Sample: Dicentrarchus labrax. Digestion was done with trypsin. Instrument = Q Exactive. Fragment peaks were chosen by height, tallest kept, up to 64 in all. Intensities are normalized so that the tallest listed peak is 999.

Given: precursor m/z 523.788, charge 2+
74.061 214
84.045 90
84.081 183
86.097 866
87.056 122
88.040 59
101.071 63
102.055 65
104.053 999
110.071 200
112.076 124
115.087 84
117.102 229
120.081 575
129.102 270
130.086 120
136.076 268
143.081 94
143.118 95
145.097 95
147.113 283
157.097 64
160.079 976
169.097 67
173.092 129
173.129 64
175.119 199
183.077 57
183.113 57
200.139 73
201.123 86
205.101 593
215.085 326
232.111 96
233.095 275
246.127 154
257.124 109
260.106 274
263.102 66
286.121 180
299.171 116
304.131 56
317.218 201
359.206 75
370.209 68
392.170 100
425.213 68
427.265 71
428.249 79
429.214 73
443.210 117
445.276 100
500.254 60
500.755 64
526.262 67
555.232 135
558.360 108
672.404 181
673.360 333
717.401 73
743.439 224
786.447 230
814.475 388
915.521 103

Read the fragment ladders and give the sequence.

The 2+ precursor at m/z 523.788 corresponds to a neutral mass of 1045.561 Da.

Starting from water plus a proton (19.018), the y series reads from the C-terminus:
y1 147.113: +128.095 = K
y3 317.218: +170.105 = a gap (could be A + V, or G + L/I, in either order)
y4 445.276: +128.058 = Q
y5 558.360: +113.084 = L/I
y6 672.404: +114.044 = N
y7 743.439: +71.035 = A
y8 814.475: +71.036 = A
y9 915.521: +101.046 = T
Gap between the last y ion and the whole peptide (MH+): 131.05 = M

From the N-terminus, the b series, with one proton (1.007) as its origin:
b2 233.095: +232.088 = a gap (could be M + T, in either order)
b3 304.131: +71.036 = A

So far the sequence reads MTAANLQ<gap 170.105>K, with masses in place of the unread parts. Read L as L or I.

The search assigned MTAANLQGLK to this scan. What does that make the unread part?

- GL: calculated 170.106, observed 170.105
Whole peptide: calculated 1045.559 Da, measured 1045.561.

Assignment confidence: 0.99
Matched peaks:
mz,ion
104.053,imm M
86.097,imm L/I
205.101,a2+
814.475,y8+
215.085,b2-H2O+
147.113,y1+
233.095,b2+
129.102,y1-H2O+
743.439,y7+
74.061,imm T
317.218,y3+
84.081,imm K-NH3
672.404,y6+
286.121,b3-H2O+
173.092,internal TA
87.056,imm N
130.086,y1-NH3+
299.171,internal ANL
257.124,internal AAN
558.360,y5+
915.521,y9+
445.276,y4+
145.097,internal TA-CO
143.081,internal AA
84.045,imm Q-NH3
115.087,internal AA-CO
428.249,y4-NH3+
427.265,y4-H2O+
370.209,internal AANL
101.071,imm Q
304.131,b3+